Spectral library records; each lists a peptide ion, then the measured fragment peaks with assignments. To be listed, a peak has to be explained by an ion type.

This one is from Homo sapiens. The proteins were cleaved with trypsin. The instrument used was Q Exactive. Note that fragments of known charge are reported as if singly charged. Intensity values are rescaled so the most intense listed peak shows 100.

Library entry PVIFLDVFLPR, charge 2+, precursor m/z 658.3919
169.132 [62] [a2+] / 175.117 [2] [y1+]
197.127 [67] [b2+] / 233.161 [3] [IF-CO internal]
255.143 [5] [y2-NH3+] / 261.158 [4] [IF internal]
310.210 [23] [b3+] / 385.252 [3] [y3+]
457.277 [9] [b4+] / 532.320 [4] [y4+]
631.384 [23] [y5+] / 746.412 [38] [y6+]
859.498 [36] [y7+] / 1006.563 [87] [y8+]
1119.646 [100] [y9+] / 1218.723 [11] [y10+]
P(correct): 99%